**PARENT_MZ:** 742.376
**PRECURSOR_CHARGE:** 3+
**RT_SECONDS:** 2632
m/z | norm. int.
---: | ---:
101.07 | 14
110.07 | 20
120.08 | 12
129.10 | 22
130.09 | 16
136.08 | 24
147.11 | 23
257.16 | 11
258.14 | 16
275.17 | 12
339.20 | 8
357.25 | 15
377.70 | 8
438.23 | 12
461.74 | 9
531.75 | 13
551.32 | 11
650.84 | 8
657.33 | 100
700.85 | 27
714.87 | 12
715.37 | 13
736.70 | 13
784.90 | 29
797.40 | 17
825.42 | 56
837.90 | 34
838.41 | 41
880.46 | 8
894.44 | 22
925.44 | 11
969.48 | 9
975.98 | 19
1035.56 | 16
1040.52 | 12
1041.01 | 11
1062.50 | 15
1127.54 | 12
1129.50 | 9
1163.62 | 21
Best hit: RLGQSDPAPLQHQMDIYQK - 99%
Mods: none | Chemical formula: C96H153N29O30S | Monoisotopic mass: 2224.1059 Da | Intensity explained: 86% | Taxon: Homo sapiens | Measured neutral mass: 2224.106 Da
Annotation:
Imm-Q 101.07
Imm-H 110.07
y1-H2O 129.10
y1-NH3 130.09
Imm-Y 136.08
y1 147.11
y2-H2O 257.16
y2-NH3 258.14
y2 275.17
int(PLQ) 339.20
b7^2 377.70
y3 438.23
b9^2 461.74
y8^2 531.75
y4 551.32
b12^2 650.84
b6 657.33
y11^2 700.85
b13^2 714.87
b13^2 13C 715.37
parent-NH3^3 736.70
y13^2 784.90
b8 825.42
b15^2 837.90
b15^2 13C 838.41
b16^2 894.44
y7 925.44
b17^2 975.98
b10 1035.56
y8 1062.50
b11 1163.62

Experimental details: The sample originates from Homo sapiens. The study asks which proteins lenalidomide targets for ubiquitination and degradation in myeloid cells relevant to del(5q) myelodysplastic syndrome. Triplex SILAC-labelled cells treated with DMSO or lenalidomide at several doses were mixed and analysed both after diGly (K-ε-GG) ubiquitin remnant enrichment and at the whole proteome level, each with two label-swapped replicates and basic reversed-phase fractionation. Experimental condition: extract: whole proteome; method: triplex SILAC (light/medium/heavy), basic reversed-phase fractionation, Q Exactive; silac mix: light DMSO, medium lenalidomide 1 uM, heavy lenalidomide 10 uM; fraction: 02. Fragmentation was carried out by HCD.